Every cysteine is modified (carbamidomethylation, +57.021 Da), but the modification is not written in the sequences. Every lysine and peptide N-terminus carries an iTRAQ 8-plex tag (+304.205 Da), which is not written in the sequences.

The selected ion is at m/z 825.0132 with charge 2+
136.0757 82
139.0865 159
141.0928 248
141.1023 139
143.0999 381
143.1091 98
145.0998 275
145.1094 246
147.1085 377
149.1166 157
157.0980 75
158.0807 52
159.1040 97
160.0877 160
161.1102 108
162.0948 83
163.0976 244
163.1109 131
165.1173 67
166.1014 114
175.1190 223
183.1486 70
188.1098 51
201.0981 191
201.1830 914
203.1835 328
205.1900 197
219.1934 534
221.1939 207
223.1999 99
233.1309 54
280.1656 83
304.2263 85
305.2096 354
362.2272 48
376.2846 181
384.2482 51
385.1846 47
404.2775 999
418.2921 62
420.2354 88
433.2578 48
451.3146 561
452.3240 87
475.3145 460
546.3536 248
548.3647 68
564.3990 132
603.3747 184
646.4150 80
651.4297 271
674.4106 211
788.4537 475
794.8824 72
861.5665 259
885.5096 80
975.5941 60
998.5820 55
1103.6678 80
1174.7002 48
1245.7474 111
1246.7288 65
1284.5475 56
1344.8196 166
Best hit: VAAGANPISLK
Match confidence: high
PTMs: only the fixed ones | Calculated monoisotopic mass: 1648.0133 Da | Precursor error: -0.9 ppm | Share of listed intensity explained: 40% | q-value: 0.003 | Protein's organism: Microcystis aeruginosa | Measured neutral mass: 1648.012 Da
Peak annotations:
305.2096	tag ion
376.2846	a1
404.2775	b1
451.3146	y1
475.3145	b2
546.3536	b3
564.3990	y2
603.3747	b4
646.4150	a5
651.4297	y3
674.4106	b5
788.4537	b6
861.5665	y5
885.5096	b7
975.5941	y6
998.5820	b8
1103.6678	y8
1174.7002	y9
1245.7474	y10

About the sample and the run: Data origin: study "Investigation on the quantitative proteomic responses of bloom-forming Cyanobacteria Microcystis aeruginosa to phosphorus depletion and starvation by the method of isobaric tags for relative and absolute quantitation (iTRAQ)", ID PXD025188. Material from Microcystis aeruginosa was analysed. Sample conditions: strain: FACHB-905; material: cells; medium: BG-11 with varied phosphorus; time: 7 days; mixed conditions: phosphorus 5.4 mg/L (2 replicates), 0.054 mg/L (3 replicates), 0 mg/L (3 replicates); fraction: SCX fraction 5. Digestion was done with trypsin. Fragment spectra were generated by HCD and measured on Q Exactive HF.